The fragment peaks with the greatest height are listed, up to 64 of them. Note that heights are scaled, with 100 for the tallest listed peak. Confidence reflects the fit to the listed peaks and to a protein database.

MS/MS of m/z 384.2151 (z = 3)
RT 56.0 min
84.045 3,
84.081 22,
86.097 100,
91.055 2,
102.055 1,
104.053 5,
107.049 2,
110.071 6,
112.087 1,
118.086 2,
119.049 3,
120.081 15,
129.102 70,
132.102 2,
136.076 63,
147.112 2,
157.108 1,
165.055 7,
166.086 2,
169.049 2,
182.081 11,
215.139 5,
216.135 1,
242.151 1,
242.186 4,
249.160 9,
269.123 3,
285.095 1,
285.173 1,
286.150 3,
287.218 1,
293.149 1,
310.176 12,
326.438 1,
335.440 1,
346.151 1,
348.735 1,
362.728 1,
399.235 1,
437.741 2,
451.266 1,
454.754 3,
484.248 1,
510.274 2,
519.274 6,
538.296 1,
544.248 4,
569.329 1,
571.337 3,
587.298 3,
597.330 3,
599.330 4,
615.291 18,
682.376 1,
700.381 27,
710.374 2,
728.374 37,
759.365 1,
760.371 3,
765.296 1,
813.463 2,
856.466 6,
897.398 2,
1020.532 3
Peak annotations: imm(E-H2O) 84.045, imm(K-NH3) 84.081, imm(L/I) 86.097, imm(E) 102.055, imm(M) 104.053, imm(R-NH3) 112.087, imm(Y) 136.076, y1 182.081, a2 215.139, internal IK 242.186, internal ER 286.150, y2-NH3 293.149, y2 310.176, b3 399.235, y7^2 454.754, internal ERPT 484.248, y8-H2O^2 510.274, y8^2 519.274, b5 597.330, a6 700.381, b6 728.374
Assignment: LERPTMIKY (almost certain)
Modified residues: none; Monoisotopic mass: 1149.6216 Da; Precursor error: +1.6 ppm; Backbone bonds with an ion: 7 of 8; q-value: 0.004; Source protein: Phenylalanine--tRNA ligase alpha subunit (FARSA, Q9Y285); Location: 461-469; Protein's organism: Homo sapiens; Measured neutral mass: 1149.623 Da; Residues the ladder does not order: P4-T5

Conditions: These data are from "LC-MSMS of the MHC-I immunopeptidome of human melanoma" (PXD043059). The sample was prepared from Homo sapiens. Recorded for this sample: extract: MHC class I immunoprecipitated peptides. Protease: none. These spectra were measured on orbitrap.